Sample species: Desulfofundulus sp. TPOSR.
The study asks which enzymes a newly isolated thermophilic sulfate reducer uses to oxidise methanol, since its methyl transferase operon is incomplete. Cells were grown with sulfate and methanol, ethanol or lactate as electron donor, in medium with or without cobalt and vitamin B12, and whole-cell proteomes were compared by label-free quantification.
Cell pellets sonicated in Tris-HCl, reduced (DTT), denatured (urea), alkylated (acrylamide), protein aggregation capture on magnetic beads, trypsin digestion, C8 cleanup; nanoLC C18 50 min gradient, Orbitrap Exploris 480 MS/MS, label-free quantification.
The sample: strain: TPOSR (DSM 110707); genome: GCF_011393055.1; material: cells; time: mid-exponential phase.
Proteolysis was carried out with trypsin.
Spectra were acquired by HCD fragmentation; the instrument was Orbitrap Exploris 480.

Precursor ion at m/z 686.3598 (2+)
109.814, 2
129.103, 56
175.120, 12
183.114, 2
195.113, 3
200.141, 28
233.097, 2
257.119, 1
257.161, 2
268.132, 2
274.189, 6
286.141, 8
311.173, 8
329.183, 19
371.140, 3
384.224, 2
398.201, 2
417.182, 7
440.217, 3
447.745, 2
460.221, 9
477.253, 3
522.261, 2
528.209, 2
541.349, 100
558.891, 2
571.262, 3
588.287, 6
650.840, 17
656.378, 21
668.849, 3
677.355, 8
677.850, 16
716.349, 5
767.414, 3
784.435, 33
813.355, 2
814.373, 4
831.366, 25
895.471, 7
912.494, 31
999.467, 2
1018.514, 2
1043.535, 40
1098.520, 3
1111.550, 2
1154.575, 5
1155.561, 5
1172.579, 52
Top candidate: AKEMQQDPAVVR
Estimated confidence: almost certain
Next best: n/a
Modified residues: none; Mass error: +5.4 ppm; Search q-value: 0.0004; Measured neutral mass: 1370.705 Da; Order taken from the database: P8-A9
Annotation: 541.35 y5 | 1172.58 y10 | 1043.54 y9 | 784.44 y7 | 912.49 y8 | 200.14 b2 | 831.37 b7 | 656.38 y6 | 329.18 b3 | 650.84 y11++ | 677.85 p-NH3++ | 175.12 y1 | 460.22 b4 | 311.17 b3-H2O | 677.36 p-H2O++ | 895.47 y8-NH3 | 274.19 y2 | 588.29 b5 | 1155.56 y10-NH3 | 1154.58 y10-H2O | 716.35 b6 | 571.26 b5-NH3 | 1098.52 b10 | 767.41 y7-NH3 | 447.75 y8-H2O++ | 999.47 b9 | 813.36 b7-H2O | 257.16 y2-NH3 | 183.11 b2-NH3